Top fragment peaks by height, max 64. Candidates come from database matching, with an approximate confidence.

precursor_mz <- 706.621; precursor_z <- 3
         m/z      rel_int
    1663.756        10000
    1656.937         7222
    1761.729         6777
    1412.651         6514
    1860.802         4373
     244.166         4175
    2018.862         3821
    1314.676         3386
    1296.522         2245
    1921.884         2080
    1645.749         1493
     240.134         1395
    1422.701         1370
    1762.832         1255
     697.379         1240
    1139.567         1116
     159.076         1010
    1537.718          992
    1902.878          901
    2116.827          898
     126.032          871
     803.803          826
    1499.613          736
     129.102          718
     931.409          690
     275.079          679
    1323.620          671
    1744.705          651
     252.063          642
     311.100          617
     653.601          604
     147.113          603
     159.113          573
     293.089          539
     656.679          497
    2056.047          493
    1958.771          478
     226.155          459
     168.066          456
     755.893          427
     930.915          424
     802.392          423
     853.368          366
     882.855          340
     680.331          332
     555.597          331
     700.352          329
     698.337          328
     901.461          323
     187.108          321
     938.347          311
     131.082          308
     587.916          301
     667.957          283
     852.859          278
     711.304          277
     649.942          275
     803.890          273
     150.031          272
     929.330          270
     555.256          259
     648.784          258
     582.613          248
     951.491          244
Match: ASVGS(+79.97)DVS(+79.97)DTHVDEEGKPK picked at isotope +1 (0.95) or ASVGS(+79.97)DVSDT(+79.97)HVDEEGKPK picked at isotope +1 (0.05)
Positional isomers that this scan does not fully resolve.
Molecular formula: C80H131N23O40P2; Theoretical neutral mass: 2115.8399 Da; Intensity explained: 31%; Bond coverage: 7 of 18; Taxon: Exaiptasia diaphana; Precursor neutral mass: 2116.841 Da (M+1 peak); Stretches of unproven order: A1-S2, V3-V7, S8-D9, T10-H11, D13-K17
Marked peaks, assuming the first:
129.102,y1-H2O
131.082,a2
147.113,y1
159.076,b2
226.155,y2-H2O
240.134,b3-H2O
244.166,y2
653.601,y17+++
711.304,y12++
802.392,y7
852.859,y15-H3PO4++
853.368,y15-H3PO4++ iso1
901.461,y8
1139.567,y10
1323.620,y12-H3PO4
1537.718,y14-H3PO4
1761.729,y16-H3PO4
1860.802,y17-H3PO4
1958.771,y17

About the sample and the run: The origin of the sample is Exaiptasia diaphana. Proteins were cut into peptides with trypsin. Fragment peaks have been charge-reduced to 1+ wherever their charge could be determined.